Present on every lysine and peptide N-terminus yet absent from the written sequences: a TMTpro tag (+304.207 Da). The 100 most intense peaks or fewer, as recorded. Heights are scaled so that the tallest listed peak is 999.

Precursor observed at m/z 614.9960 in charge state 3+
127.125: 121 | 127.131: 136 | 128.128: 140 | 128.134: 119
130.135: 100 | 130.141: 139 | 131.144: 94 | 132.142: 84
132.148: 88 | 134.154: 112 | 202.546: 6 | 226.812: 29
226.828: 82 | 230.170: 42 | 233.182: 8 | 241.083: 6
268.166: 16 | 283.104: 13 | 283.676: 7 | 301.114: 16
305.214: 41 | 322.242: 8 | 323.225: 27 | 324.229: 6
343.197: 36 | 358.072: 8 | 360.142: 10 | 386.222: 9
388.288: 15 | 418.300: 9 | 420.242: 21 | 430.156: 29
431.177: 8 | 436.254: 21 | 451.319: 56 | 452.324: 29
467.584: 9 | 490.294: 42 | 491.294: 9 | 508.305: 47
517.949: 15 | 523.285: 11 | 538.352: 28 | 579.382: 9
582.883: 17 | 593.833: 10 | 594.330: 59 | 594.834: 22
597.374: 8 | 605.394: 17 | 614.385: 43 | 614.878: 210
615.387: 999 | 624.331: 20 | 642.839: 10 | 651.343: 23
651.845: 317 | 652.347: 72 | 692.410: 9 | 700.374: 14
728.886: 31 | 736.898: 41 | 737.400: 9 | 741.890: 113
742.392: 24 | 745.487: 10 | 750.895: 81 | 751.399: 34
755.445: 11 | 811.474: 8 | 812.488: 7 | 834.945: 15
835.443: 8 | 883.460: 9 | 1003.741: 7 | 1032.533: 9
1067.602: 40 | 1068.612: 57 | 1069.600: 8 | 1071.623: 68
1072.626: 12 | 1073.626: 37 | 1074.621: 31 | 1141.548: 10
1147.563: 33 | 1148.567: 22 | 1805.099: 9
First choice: DYKGDDPTPAVG 99%
Monoisotopic mass: 1841.9656 Da | Error: +0.3 ppm | Intensity explained: 47% | Backbone bonds with an ion: 7 of 11 | Measured neutral mass: 1841.966 Da
Annotated peaks: y4 (343.197) | b1 (420.242) | b3²⁺ (508.305) | b5²⁺ (594.330) | b6²⁺ (651.845) | b7²⁺ (700.374) | b8²⁺ (750.895) | b10²⁺ (834.945) | y6-H2O (523.285) | b6-H2O²⁺ (642.839) | b8-H2O²⁺ (741.890) | int PAV (268.166) | tag ion (305.214) | reporter ion (127.125) | reporter ion (127.131) | reporter ion (128.128) | reporter ion (128.134) | reporter ion (130.135) | reporter ion (130.141) | reporter ion (131.144) | reporter ion (132.142) | reporter ion (132.148) | reporter ion (134.154) | b5²⁺ M+1 (594.834) | b6²⁺ M+1 (652.347) | b8-H2O²⁺ M+1 (742.392) | b8²⁺ M+1 (751.399) | b10²⁺ M+1 (835.443)

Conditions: The peptides come from proteins digested with trypsin. Data acquired on Orbitrap Fusion Lumos.